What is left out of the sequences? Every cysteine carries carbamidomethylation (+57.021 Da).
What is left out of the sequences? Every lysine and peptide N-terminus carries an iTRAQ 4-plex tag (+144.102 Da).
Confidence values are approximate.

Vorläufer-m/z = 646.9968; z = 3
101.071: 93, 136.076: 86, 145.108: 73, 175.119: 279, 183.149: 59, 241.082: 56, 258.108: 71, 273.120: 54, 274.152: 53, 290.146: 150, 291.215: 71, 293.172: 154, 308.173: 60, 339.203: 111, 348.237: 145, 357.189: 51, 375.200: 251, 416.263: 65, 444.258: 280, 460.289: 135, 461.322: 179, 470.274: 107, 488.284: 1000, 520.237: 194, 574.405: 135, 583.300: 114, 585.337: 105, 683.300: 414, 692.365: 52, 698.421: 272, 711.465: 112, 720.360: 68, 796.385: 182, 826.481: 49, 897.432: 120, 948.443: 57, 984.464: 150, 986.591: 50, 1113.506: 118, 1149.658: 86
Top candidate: ETIPLQESTLYTEDR
Estimated probability: 0.99
Formula: C81[13C]3H135N20[15N]O31 | Calculated monoisotopic mass: 1937.9704 Da | Matched intensity: 70% | Cleavages seen: 13 of 14 | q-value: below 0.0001 | Protein: Palmitoyl-protein thioesterase 1 (Ppt1, O88531) | Precursor neutral mass: 1937.969 Da | Order not fixed by the main ion series: T12-E13
Assignments: 101.071 (Q immonium), 136.076 (Y immonium), 145.108 (whole tag), 175.119 (y1+), 258.108 (internal-QE), 273.120 (y2-NH3+), 274.152 (b1+), 290.146 (y2+), 339.203 (internal-PLQ), 357.189 (b2-H2O+), 375.200 (b2+), 460.289 (a3+), 470.274 (b3-H2O+), 488.284 (b3+), 520.237 (y4+), 585.337 (b4+), 683.300 (y5+), 698.421 (b5+), 796.385 (y6+), 826.481 (b6+), 897.432 (y7+), 984.464 (y8+), 1113.506 (y9+)

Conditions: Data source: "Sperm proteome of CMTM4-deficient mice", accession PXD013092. The sample is from Mus musculus. Sample conditions: material: sperm; itraq mix: Cmtm4 knockout and wild type. The proteins had been digested by trypsin. Source instrument: Q Exactive.